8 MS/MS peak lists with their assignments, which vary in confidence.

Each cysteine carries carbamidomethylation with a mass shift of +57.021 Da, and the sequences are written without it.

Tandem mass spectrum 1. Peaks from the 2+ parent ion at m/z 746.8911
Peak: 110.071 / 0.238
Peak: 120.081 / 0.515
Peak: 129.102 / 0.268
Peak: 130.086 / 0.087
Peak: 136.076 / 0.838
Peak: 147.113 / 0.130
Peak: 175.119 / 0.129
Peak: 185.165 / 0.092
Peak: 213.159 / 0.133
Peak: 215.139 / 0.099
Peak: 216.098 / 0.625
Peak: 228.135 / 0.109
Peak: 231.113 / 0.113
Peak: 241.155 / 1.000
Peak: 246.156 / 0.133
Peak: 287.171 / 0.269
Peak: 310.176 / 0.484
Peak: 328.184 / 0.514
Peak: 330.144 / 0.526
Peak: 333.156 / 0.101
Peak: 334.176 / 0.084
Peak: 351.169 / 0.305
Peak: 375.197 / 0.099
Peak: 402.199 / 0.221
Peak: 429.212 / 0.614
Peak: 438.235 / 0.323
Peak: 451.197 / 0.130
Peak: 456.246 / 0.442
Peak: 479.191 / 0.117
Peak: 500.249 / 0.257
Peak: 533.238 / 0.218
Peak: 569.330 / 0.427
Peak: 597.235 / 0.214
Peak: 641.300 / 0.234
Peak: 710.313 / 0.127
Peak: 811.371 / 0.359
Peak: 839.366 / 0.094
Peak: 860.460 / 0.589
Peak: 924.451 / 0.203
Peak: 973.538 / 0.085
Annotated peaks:
mz,ion
147.113,y1 +K
351.169,y3 +GM[Oxidation]
597.235,y5 +MD
710.313,y6 +L
811.371,y7 +T
924.451,y8 +L
241.155,b2 +[Formyl]-IV
328.184,b3 +S
456.246,b4 +Q
569.330,b5 +L
129.102,y1-H2O
130.086,y1-NH3
287.171,y3-CH4SO
402.199,y4-CH4SO
533.238,y5-CH4SO
860.460,y8-CH4SO
973.538,y9-CH4SO
310.176,b3-H2O
438.235,b4-H2O
213.159,a2
215.139,int. LT
216.098,int. SQ
Proposed peptide: [Formyl]-IVSQLLTLMDGM[Oxidation]K 85%
Precursor error: -0.0 ppm; Matched intensity: 62%; Cleavages seen: 9 of 12

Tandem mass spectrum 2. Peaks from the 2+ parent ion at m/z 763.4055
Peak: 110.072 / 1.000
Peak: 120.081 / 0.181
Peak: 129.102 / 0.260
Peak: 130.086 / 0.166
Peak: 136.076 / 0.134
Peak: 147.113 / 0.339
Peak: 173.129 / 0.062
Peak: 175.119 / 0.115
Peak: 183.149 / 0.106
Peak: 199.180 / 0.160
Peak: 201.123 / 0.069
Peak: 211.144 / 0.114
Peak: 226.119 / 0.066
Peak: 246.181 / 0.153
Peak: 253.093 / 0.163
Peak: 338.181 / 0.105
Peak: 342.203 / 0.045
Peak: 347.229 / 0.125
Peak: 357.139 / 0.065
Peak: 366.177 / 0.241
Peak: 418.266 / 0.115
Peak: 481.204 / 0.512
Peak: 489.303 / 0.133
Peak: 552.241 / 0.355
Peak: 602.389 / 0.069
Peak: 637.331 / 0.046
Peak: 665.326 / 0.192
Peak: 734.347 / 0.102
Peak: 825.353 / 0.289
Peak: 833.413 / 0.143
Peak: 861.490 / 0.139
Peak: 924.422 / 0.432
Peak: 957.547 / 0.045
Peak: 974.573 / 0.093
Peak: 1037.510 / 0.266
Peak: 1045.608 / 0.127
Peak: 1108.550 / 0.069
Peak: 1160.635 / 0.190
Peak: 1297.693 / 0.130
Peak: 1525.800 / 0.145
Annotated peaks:
mz,ion
147.113,y1 +K
246.181,y2 +V
347.229,y3 +T
418.266,y4 +A
489.303,y5 +A
602.389,y6 +L
861.490,y8 +CV
974.573,y9 +L
1045.608,y10 +A
1160.635,y11 +D
1297.693,y12 +H
366.177,b3 +[Formyl]-SLH
481.204,b4 +D
552.241,b5 +A
665.326,b6 +L
825.353,b7 +C
924.422,b8 +V
1037.510,b9 +L
1108.550,b10 +A
129.102,y1-H2O
130.086,y1-NH3
957.547,y9-NH3
201.123,a2
338.181,a3
637.331,a6
1525.800,parent
253.093,int. HD
110.072,imm(H)
Proposed peptide: [Formyl]-SLHDALCVLAATVK 85%
Precursor error: -0.4 ppm; Matched intensity: 82%; Cleavages seen: 12 of 13

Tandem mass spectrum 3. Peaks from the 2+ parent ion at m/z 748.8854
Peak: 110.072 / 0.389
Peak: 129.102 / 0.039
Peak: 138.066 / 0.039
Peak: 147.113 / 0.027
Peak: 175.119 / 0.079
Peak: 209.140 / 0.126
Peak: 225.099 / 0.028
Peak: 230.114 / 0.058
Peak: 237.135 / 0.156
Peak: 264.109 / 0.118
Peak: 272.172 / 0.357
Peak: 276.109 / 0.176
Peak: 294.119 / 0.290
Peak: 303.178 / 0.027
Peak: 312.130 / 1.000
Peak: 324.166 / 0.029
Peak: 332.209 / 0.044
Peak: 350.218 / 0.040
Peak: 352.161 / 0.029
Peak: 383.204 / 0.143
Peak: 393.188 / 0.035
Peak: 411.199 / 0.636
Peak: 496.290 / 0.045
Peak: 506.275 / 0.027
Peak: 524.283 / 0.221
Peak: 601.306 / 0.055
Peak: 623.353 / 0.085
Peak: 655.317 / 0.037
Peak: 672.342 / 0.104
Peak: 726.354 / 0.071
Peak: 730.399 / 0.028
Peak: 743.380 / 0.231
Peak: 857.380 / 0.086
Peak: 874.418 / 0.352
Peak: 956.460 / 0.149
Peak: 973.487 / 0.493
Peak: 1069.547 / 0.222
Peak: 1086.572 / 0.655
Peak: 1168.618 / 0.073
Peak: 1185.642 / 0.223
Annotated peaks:
mz,ion
230.114,y2 +PN
601.306,y5 +TNR
672.342,y6 +A
743.380,y7 +A
874.418,y8 +M
973.487,y9 +V
1086.572,y10 +I
1185.642,y11 +V
312.130,b3 +SSH
411.199,b4 +V
524.283,b5 +I
623.353,b6 +V
655.317,y6-NH3
726.354,y7-NH3
956.460,y9-NH3
1069.547,y10-NH3
1168.618,y11-NH3
294.119,b3-H2O
393.188,b4-H2O
506.275,b5-H2O
383.204,a4
496.290,a5
209.140,int. HV-CO
225.099,int. SH
237.135,int. HV
324.166,int. SHV
350.218,int. HVI
110.072,imm(H)
Proposed peptide: SSHVIVMAATNRPN 99%
Precursor error: -0.2 ppm; Matched intensity: 85%; Cleavages seen: 8 of 13; Specificity: one end was not made by the enzyme

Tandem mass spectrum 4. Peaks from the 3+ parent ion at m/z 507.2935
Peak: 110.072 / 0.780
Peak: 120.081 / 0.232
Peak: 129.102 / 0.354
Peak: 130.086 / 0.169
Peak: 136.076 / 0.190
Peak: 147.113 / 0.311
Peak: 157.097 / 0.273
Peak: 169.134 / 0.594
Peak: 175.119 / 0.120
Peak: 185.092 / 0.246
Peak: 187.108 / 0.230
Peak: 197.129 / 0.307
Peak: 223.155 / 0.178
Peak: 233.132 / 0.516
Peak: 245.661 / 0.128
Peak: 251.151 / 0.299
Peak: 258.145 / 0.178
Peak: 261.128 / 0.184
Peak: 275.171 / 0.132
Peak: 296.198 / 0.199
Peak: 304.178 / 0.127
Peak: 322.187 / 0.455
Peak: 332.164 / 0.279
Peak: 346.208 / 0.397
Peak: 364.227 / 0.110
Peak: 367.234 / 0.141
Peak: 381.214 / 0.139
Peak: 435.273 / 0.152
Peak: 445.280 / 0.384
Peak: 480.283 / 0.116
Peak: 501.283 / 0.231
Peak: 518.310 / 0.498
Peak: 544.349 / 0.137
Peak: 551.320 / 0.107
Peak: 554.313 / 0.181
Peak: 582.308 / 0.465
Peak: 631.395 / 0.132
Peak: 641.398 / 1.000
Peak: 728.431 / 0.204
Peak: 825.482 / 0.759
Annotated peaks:
mz,ion
147.113,y1 +K
275.171,y2 +Q
346.208,y3 +A
445.280,y4 +V
544.349,y5 +V
641.398,y6 +P
728.431,y7 +S
825.482,y8 +P
261.128,b2 +M[Oxidation]I
332.164,b3 +A
582.308,b5 +IH
129.102,y1-H2O
130.086,y1-NH3
258.145,y2-NH3
197.129,b2-CH4SO
518.310,b5-CH4SO
631.395,b6-CH4SO
233.132,a2
554.313,a5
157.097,int. PS-CO
185.092,int. PS
223.155,int. IH-CO
251.151,int. IH
296.198,int. PVV
322.187,int. AIH
367.234,int. PVVA
381.214,int. PSPV
435.273,int. IAIH
480.283,int. PSPVV
551.320,int. PSPVVA
110.072,imm(H)
Proposed peptide: M[Oxidation]IAIHLPSPVVAQK 99%
Precursor error: -0.4 ppm; Matched intensity: 83%; Cleavages seen: 11 of 13; Specificity: one end was not made by the enzyme

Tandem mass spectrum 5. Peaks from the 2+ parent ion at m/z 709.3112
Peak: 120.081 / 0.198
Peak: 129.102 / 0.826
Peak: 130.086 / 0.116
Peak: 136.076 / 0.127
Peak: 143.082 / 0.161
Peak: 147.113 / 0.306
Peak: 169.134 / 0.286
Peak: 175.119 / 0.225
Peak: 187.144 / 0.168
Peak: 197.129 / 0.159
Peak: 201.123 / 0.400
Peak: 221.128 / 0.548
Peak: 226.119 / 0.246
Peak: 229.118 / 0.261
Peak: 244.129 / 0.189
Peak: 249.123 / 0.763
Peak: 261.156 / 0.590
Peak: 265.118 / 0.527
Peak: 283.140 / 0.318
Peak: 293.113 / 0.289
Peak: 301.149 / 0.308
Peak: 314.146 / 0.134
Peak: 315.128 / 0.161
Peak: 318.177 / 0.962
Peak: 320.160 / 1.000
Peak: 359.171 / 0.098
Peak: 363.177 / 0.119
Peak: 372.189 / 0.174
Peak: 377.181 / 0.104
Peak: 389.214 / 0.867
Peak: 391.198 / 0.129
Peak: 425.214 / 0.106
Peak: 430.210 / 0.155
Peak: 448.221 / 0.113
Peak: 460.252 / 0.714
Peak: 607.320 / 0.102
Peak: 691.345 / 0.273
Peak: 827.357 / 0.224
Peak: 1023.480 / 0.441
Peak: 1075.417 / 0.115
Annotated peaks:
mz,ion
147.113,y1 +K
1075.417,y9
229.118,b2 +DL
129.102,y1-H2O
130.086,y1-NH3
201.123,a2
120.081,imm(F)
Proposed peptide: DLISTEGCFSCK via the M+1 peak 55%

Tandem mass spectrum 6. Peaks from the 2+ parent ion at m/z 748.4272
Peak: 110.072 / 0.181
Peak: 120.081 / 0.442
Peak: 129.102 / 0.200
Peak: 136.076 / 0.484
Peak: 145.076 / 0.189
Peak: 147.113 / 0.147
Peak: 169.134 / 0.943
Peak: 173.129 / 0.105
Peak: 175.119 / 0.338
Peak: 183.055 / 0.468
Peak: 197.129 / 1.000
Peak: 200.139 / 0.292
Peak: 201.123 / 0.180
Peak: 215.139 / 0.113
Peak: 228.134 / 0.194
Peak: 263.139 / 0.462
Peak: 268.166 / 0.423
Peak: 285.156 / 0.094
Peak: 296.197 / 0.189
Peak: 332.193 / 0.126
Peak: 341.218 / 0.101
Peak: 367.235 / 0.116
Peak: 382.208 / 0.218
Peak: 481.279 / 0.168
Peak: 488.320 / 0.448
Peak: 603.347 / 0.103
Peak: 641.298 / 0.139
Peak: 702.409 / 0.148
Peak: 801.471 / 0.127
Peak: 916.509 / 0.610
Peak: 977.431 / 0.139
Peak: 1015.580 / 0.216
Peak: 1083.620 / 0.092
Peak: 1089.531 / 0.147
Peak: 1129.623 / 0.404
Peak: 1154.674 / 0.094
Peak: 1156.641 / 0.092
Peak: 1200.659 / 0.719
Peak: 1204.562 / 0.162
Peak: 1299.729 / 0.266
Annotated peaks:
mz,ion
175.119,y1 +R
488.320,y4 +LTV
603.347,y5 +D
702.409,y6 +V
916.509,y8 +S[Formyl]V
1015.580,y9 +V
1129.623,y10 +N
1200.659,y11 +A
1299.729,y12 +V
197.129,b2 +VP
296.197,b3 +V
367.235,b4 +A
481.279,b5 +N
169.134,a2
173.129,int. TV-CO
201.123,int. TV
215.139,int. LT
268.166,int. PVA
285.156,int. VAN
382.208,int. PVAN
Proposed peptide: VPVANVS[Formyl]VVDLTVR 90%
Precursor error: -0.5 ppm; Matched intensity: 61%; Cleavages seen: 9 of 13

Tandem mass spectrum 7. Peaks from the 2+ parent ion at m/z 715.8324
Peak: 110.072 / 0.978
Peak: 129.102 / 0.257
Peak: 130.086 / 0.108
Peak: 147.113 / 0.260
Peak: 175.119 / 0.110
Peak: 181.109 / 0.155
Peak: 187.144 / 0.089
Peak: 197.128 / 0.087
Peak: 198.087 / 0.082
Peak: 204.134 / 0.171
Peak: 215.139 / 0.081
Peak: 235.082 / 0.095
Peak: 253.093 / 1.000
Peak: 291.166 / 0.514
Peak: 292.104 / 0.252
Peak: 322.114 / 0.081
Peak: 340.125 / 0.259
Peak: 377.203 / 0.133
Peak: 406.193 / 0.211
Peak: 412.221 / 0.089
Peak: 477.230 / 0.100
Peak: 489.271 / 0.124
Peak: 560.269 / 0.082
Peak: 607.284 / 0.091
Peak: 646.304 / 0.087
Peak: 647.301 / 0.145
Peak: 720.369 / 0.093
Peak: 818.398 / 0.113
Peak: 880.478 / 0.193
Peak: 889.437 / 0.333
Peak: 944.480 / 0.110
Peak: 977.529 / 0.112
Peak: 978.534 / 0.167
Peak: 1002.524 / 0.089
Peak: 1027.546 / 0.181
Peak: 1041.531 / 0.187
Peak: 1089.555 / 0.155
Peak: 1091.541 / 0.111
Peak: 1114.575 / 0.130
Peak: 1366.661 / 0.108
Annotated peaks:
mz,ion
147.113,y1 +K
204.134,y2 +G
291.166,y3 +S
406.193,y4 +N[Deamidated]
477.230,y5 +A
1091.541,y11
647.301,y13 2+ +DS
253.093,b2 +HD
340.125,b3 +S
607.284,b6 +PGL
720.369,b7 +L
129.102,y1-H2O
130.086,y1-NH3
560.269,y6-CH4SO
1027.546,y11-CH4SO
1114.575,y12-CH4SO
235.082,b2-H2O
322.114,b3-H2O
110.072,imm(H)
Proposed peptide: HDSPGLLSM[Oxidation]AN[Deamidated]SGK 99%
Precursor error: -0.3 ppm; Matched intensity: 63%; Cleavages seen: 10 of 13

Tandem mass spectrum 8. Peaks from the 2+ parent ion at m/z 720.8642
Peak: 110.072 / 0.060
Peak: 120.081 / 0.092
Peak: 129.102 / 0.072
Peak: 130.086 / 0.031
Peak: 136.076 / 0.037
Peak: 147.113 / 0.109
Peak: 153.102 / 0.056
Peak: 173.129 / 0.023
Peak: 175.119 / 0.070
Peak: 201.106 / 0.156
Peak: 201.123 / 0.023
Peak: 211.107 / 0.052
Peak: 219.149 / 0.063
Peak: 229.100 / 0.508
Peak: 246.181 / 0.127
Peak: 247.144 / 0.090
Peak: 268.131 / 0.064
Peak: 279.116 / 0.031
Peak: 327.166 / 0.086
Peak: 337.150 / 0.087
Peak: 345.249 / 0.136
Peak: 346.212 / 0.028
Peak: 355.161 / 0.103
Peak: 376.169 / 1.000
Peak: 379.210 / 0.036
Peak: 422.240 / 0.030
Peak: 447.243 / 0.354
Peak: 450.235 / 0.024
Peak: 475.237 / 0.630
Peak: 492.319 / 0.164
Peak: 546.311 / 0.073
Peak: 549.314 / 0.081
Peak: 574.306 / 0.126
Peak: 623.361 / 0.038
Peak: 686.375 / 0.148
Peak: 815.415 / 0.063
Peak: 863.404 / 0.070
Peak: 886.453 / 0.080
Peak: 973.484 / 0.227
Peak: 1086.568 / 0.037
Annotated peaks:
mz,ion
175.119,y1 +R
379.210,y3 +GF
549.314,y5 +GI
686.375,y6 +H
815.415,y7 +E
886.453,y8 +A
973.484,y9 +S
1086.568,y10 +I
211.107,b2 +LN[Ammonia-loss]
268.131,b3 +G
355.161,b4 +S
337.150,b4-H2O
450.235,b5-H2O
327.166,a4
110.072,imm(H)
120.081,imm(F)
Proposed peptide: LN[Ammonia-loss]GSISAEHGIGFR 75%

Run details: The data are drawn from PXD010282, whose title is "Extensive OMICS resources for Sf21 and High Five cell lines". The study's record names Spodoptera frugiperda and Trichoplusia ni. The protein sample was treated with trypsin for digestion. Fragments with a clear isotope pattern were recalculated as singly charged ions.